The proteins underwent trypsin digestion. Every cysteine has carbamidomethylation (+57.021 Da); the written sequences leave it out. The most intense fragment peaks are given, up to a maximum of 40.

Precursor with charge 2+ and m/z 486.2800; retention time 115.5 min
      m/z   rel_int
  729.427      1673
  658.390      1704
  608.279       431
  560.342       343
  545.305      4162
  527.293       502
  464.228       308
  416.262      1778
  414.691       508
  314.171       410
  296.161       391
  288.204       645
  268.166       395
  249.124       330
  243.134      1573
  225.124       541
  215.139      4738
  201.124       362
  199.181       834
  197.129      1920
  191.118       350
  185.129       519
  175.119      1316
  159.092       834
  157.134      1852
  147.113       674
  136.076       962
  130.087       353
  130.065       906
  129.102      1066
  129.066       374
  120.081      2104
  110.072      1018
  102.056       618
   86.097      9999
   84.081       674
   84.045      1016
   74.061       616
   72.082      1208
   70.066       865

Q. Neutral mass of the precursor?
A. 970.545 Da, which is the difference m/z − 1.00728 multiplied by 2.

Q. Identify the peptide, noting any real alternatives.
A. ELALEQLR (prob. 99%)

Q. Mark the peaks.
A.
| m/z | ion |
|---|---|
| 175.12 | y1 |
| 288.20 | y2 |
| 416.26 | y3 |
| 545.31 | y4 |
| 658.39 | y5 |
| 729.43 | y6 |
| 243.13 | b2 |
| 314.17 | b3 |
| 527.29 | y4-H2O |
| 225.12 | b2-H2O |
| 296.16 | b3-H2O |
| 102.06 | a1 |
| 215.14 | a2 |
| 157.13 | int. LA-CO |
| 185.13 | int. LA |
| 84.05 | imm(E-H2O) |
| 86.10 | imm(L/I) |

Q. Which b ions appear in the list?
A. b2 and b3.